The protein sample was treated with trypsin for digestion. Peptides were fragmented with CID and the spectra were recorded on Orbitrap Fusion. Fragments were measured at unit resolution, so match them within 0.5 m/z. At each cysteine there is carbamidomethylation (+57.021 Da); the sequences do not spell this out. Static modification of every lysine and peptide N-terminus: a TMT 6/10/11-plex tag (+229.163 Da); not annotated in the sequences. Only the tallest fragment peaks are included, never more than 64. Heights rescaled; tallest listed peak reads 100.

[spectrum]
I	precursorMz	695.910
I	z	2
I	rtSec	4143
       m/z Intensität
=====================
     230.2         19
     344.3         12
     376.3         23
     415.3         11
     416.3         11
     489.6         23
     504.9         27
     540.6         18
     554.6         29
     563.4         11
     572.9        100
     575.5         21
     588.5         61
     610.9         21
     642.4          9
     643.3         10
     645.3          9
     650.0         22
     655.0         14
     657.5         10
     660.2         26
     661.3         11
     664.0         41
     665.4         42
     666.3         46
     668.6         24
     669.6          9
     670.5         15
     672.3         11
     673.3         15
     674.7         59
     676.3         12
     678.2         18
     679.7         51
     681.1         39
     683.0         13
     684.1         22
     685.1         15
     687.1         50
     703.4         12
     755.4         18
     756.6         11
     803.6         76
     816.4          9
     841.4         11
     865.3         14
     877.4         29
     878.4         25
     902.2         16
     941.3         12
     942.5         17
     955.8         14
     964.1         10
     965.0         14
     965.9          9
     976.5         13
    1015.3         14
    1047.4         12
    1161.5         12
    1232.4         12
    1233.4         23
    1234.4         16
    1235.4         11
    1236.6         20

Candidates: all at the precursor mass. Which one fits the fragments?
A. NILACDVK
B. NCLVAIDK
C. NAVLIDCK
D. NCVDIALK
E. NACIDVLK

Which one? E, NACIDVLK. Matching the b and y ions to the spectrum gives 4 for A, 4 for B, 7 for C, 7 for D and 13 for E.

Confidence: firm
Labelled peaks: 376.3: y1 +K; 489.6: y2 +L; 588.5: y3 +V; 703.4: y4 +D; 344.3: b1 +N; 415.3: b2 +A; 575.5: b3 +C; 803.6: b5 +ID; 670.5: b4-H2O; 687.1: precursor-H2O²⁺